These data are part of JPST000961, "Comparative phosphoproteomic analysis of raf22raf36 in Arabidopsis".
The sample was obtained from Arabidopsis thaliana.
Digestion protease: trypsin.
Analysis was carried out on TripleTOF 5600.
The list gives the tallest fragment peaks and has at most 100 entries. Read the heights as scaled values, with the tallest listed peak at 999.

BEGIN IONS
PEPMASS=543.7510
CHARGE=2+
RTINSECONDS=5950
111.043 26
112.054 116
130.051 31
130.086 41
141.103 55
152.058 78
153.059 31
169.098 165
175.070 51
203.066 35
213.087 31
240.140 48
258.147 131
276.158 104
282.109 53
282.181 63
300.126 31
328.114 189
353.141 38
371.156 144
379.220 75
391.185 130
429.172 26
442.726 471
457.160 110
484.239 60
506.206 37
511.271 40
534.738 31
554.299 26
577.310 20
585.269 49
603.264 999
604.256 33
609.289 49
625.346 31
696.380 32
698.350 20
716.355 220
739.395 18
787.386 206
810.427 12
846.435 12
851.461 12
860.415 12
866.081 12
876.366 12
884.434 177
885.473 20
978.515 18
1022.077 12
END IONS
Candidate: DSPAIPDDEK
Probability correct: 0.99
Formula: C45H71N11O20
Monoisotopic mass: 1085.4877 Da
Precursor error: -0.2 ppm
Bond coverage: 7 of 9
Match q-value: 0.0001
Precursor neutral mass: 1085.487 Da
Peak annotations: y2 at 276.158; y3 at 391.185; y4 at 506.206; y5 at 603.264; y6 at 716.355; y7 at 787.386; y8 at 884.434; y8^2 at 442.726; b2 at 203.066; b4 at 371.156; b5 at 484.239; y1-NH3 at 130.086; y2-H2O at 258.147; b3-H2O at 282.109; b4-H2O at 353.141; a2 at 175.070; precursor-H2O^2 at 534.738; internal-PA-CO at 141.103; internal-PA at 169.098; internal-PD at 213.087; internal-PAI at 282.181; internal-PDD at 328.114; internal-PDDE at 457.160; internal-PAIPDD at 609.289